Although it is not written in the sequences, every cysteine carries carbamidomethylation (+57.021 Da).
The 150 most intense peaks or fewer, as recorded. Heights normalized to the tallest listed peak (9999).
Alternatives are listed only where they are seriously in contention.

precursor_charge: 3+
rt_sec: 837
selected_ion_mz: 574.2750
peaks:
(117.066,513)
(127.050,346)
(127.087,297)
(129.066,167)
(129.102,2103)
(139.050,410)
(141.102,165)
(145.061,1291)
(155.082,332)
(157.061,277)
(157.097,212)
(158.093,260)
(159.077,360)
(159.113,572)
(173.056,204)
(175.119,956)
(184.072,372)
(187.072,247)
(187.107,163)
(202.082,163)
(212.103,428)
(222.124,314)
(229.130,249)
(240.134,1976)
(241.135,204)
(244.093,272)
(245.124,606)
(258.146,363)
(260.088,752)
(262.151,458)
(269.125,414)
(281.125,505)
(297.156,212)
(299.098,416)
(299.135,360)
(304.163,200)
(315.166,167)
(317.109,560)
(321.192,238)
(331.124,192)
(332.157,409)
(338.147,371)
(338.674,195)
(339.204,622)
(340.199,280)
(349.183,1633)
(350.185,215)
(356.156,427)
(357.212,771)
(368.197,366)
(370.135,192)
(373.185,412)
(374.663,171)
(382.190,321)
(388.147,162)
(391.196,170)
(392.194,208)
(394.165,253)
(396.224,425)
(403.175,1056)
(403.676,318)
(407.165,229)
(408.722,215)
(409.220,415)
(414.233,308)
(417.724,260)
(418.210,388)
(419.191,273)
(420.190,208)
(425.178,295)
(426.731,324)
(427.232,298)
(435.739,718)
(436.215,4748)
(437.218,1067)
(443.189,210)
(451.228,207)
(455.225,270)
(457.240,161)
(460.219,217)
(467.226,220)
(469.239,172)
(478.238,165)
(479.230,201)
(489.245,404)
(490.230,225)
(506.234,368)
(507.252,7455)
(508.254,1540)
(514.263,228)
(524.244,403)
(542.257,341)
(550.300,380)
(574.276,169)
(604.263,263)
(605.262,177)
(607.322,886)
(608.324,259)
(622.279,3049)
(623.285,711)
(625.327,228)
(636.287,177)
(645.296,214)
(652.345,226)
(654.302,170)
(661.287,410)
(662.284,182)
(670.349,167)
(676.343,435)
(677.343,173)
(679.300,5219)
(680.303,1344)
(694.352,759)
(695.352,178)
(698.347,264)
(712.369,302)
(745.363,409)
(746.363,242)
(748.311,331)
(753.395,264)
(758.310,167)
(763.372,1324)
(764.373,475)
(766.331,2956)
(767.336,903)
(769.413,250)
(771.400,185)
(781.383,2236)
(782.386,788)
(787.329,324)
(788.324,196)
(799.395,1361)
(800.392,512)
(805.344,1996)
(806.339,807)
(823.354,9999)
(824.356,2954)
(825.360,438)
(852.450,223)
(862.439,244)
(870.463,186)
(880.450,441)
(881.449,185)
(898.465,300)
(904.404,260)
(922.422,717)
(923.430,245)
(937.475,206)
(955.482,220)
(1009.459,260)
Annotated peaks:
y1 175.119
y2 262.151
y3 349.183
y4 436.215
y5 507.252
y6 622.279
y7 679.300
y8 766.331
y9 823.354
y10 922.422
y11 1009.459
y15^2+ 654.302
b2 258.146
b3 357.212
b4 414.233
b7 625.327
b8 712.369
b9 799.395
b10 898.465
b11 955.482
y1-NH3 158.093
y2-NH3 245.124
y3-NH3 332.157
y4-H2O 418.210
y4-NH3 419.191
y5-H2O 489.245
y5-NH3 490.230
y6-H2O 604.263
y7-H2O 661.287
y8-H2O^2+ 374.663
y9-H2O 805.344
y9-H2O^2+ 403.175
y10-H2O 904.404
y15-H2O^2+ 645.296
b2-H2O 240.134
b3-H2O 339.204
b4-H2O 396.224
b6-H2O 550.300
b7-H2O 607.322
b7-H2O^2+ 304.163
b8-H2O 694.352
b9-H2O 781.383
b9-H2O^2+ 391.196
b10-H2O 880.450
b11-H2O 937.475
b11-H2O^2+ 469.239
a9 771.400
a10 870.463
p^3+ 574.276
int. GS-CO 117.066
int. GS-H2O 127.050
int. GP-CO 127.087
int. VG-CO 129.102
int. GS 145.061
int. GP 155.082
int. VG 157.097
int. AS 159.077
int. SV-CO 159.113
int. GD 173.056
int. GGS-H2O 184.072
int. DA 187.072
int. SV 187.107
int. GGS 202.082
int. GPG 212.103
int. GDA 244.093
int. SGD 260.088
int. GPGG 269.125
int. PGGS 299.135
int. GSGD 317.109
int. SGDA 331.124
b2-H2O 13C 241.135
y3 13C 350.185
y9-H2O^2+ 13C 403.676
y4 13C 437.218
y5 13C 508.254
y6-H2O 13C 605.262
b7-H2O 13C 608.324
y6 13C 623.285
y7-H2O 13C 662.284
y7 13C 680.303
b8-H2O 13C 695.352
y8 13C 767.336
b9-H2O 13C 782.386
b9 13C 800.392
y9 13C 824.356
y9 13C2 825.360
b10-H2O 13C 881.449
y10 13C 923.430
Peptide matches:
  EKVGPGGSSVGSGDASSSR: near certain, 99%
Elemental formula: C67H113N23O30
Calculated mass: 1719.8024 Da
Error: +0.5 ppm
Explained intensity: 81%
Backbone bonds with an ion: 15 of 18
Stretches of unproven order: E1-K2, P5-G7

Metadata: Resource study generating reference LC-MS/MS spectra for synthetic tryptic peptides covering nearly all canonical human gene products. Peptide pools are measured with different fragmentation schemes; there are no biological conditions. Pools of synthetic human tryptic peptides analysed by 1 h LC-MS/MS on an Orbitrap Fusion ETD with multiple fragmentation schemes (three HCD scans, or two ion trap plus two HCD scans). Experimental condition: run type: standard. Fragmentation mode: HCD. Sample: chemically synthesised peptides.